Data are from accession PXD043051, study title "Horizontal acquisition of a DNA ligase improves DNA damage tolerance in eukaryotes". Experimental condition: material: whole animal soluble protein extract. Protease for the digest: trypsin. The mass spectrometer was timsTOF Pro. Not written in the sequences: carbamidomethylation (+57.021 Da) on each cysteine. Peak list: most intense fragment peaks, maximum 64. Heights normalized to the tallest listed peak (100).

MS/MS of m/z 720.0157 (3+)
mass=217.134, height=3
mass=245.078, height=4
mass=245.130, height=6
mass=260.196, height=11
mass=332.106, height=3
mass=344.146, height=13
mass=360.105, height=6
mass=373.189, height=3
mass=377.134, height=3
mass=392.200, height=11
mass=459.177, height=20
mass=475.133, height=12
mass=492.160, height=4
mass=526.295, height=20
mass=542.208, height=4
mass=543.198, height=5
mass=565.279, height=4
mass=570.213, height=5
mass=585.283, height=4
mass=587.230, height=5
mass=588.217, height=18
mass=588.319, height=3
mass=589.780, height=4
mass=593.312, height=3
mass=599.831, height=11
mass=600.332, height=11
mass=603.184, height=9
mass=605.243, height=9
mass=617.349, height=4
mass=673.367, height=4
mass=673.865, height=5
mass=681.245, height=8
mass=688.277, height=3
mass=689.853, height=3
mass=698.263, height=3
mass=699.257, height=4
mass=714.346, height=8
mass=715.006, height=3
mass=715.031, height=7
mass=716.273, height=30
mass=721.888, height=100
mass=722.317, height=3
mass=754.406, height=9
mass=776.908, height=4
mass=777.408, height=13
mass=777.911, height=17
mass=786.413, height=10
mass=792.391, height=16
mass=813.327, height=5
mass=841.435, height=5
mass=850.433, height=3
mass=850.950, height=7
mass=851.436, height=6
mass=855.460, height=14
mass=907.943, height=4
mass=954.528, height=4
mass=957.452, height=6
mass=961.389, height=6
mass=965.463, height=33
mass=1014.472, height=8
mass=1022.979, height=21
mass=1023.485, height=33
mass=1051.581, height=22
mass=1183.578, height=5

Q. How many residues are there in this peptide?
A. Its length is 18 residues.

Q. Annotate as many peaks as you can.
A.
internal-PF-CO: 217.134
internal-DE: 245.078
internal-PF: 245.130
y2: 260.196
b3: 344.146
internal-DDE: 360.105
internal-QPF: 373.189
internal-PFF: 392.200
b4: 459.177
internal-DDDE: 475.133
y9++: 526.295
b5-H2O: 570.213
b5: 588.217
internal-PFFPV: 588.319
y10++: 599.831
y5-NH3: 600.332
y5: 617.349
y11++: 673.367
y11++ isotope: 673.865
a6: 688.277
b6-H2O: 698.263
b6-NH3: 699.257
precursor-NH3+++: 714.346
b6: 716.273
y12++: 721.888
y6: 754.406
y13-H2O++: 776.908
y13-NH3++: 777.408
y13-NH3++ isotope: 777.911
b7: 813.327
y14-H2O++: 841.435
y14++: 850.433
y7: 855.460
y15++: 907.943
y8: 954.528
y16++: 965.463
y17-NH3++: 1014.472
y17++: 1022.979
y17++ isotope: 1023.485
y9: 1051.581

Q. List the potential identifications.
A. LDDDEQPFFPVTHEVELK
How sure: near certain

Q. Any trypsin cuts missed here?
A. Missed cleavages: none.